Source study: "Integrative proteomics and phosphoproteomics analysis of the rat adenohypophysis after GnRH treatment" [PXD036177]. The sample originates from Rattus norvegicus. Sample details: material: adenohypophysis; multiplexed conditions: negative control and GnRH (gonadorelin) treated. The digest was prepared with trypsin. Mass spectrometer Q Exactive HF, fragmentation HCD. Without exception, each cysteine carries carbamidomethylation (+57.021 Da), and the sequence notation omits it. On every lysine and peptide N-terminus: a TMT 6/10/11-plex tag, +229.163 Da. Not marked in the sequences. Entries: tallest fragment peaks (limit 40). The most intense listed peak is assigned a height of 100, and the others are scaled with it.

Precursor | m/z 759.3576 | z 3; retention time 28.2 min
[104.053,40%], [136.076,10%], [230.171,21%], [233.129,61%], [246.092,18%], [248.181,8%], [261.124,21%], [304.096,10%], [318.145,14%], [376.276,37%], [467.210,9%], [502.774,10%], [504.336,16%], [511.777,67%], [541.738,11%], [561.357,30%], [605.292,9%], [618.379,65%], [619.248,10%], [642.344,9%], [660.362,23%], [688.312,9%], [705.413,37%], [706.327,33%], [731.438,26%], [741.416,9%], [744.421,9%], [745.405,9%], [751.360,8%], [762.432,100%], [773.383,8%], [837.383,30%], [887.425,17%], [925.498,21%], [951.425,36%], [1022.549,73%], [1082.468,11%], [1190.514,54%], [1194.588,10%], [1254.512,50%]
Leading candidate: M[+15.9949]GGGGTMNMGDPYGSGGQK
Match confidence: probable, 95%
Theoretical neutral mass: 2275.0437 Da
Precursor error: +3.2 ppm
Explained intensity: 86%
Bond coverage: 12 of 18
From protein: Splicing factor proline and glutamine rich (Sfpq, A0ABZ3NND6)
Peaks accounted for: imm M at 104.053, imm Y at 136.076, tag ion at 230.171, PY-CO internal at 233.129, MN internal at 246.092, PY internal at 261.124, MGD internal at 304.096, PYG internal at 318.145, y(1) at 376.276, y(8)-H2O^2+ at 502.774, y(2) at 504.336, y(8)^2+ at 511.777, y(3) at 561.357, b(5) at 605.292, y(4) at 618.379, b(6)-CH4SO at 642.344, y(5) at 705.413, y(6)-H2O at 744.421, y(6)-NH3 at 745.405, y(6) at 762.432, b(7)-CH4SO at 773.383, b(7) at 837.383, b(8)-CH4SO at 887.425, y(7) at 925.498, b(8) at 951.425, y(8) at 1022.549, b(9) at 1082.468, b(11)-CH4SO at 1190.514, y(10) at 1194.588, b(11) at 1254.512